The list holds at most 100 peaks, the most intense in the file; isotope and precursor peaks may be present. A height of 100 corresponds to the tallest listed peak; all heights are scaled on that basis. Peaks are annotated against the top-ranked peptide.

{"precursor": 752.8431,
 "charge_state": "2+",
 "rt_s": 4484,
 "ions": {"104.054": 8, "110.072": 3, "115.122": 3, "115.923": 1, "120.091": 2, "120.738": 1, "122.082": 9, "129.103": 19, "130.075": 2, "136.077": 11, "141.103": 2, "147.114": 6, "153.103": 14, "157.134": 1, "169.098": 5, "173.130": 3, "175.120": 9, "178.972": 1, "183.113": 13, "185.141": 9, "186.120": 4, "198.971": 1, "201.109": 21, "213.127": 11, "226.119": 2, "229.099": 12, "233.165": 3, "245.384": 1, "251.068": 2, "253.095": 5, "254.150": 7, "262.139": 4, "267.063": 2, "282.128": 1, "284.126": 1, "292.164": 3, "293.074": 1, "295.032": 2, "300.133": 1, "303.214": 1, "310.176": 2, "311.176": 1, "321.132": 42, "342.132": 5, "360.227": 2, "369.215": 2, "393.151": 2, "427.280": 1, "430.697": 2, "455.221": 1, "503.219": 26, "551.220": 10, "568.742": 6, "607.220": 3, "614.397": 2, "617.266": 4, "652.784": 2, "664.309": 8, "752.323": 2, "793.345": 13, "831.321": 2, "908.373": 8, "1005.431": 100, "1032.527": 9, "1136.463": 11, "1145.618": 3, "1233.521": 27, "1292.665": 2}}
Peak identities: 175.120 y1 +R, 393.151 y3 +CD, 551.220 y5 +GT, 664.309 y6 +L, 793.345 y7 +E, 908.373 y8 +D, 1005.431 y9 +P, 503.219 y9^2, 1136.463 y10 +M, 568.742 y10^2, 1233.521 y11 +P, 617.266 y11^2, 652.784 y12^2 +A, 369.215 b4, 183.113 b2-18, 254.150 b3-18, 173.130 a2, 141.103 int. AP-28, 169.098 int. AP, 229.099 int. PM, 342.132 int. PDE, 104.054 imm M
Best match: LSAPMPDELGTCDR (99%)
PTMs: none; Calculated monoisotopic mass: 1503.6698 Da; Precursor mass error: +1.3 ppm; Bond coverage: 10 of 13; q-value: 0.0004; Order not shown by the fragments: L1-S2, G10-T11, C12-D13

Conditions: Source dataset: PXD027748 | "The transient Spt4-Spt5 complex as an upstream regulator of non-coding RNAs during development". Source species: Paramecium tetraurelia. Conditions of this sample: material: whole-cell extract; time: beginning of sexual cycle (meiosis); medium: WGP medium, then starved; extract: anti-FLAG immunoprecipitate. Proteins were subjected to digestion with trypsin. The data come from Q Exactive.